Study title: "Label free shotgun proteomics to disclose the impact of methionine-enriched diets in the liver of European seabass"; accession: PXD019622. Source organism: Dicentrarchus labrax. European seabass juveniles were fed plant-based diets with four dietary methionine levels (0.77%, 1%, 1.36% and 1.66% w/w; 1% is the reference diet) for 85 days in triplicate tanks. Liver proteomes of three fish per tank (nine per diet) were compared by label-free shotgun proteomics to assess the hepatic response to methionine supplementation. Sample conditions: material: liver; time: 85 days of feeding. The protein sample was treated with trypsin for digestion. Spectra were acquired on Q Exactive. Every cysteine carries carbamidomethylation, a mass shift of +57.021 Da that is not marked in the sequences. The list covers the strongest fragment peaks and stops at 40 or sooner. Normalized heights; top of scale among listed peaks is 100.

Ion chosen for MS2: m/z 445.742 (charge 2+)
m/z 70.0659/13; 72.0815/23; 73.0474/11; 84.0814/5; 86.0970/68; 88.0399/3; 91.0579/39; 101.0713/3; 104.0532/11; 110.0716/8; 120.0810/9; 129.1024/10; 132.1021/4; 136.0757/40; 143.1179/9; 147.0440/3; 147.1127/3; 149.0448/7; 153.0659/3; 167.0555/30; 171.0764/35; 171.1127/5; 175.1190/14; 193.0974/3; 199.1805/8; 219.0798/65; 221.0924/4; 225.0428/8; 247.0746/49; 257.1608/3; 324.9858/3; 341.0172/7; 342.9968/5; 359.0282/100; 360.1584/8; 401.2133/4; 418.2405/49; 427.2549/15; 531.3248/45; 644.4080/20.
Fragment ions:
175.1190 → y1
418.2405 → y4
531.3248 → y5
644.4080 → y6
247.0746 → b2
360.1584 → b3
257.1608 → y2-NH3
401.2133 → y4-NH3
88.0399 → a1
219.0798 → a2
143.1179 → int. LG-CO
171.1127 → int. LG
72.0815 → imm(V)
86.0970 → imm(L/I)
104.0532 → imm(M)
Putative peptide: DMLLGSVR (high, 99%)
Modifications: none
Formula: C37H67N11O12S
Theoretical neutral mass: 889.4691 Da
Matched intensity: 50%
Cleavages seen: 4 of 7
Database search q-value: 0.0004
Species: Dicentrarchus labrax
Order not fixed by the main ion series: D1-M2, G5-V7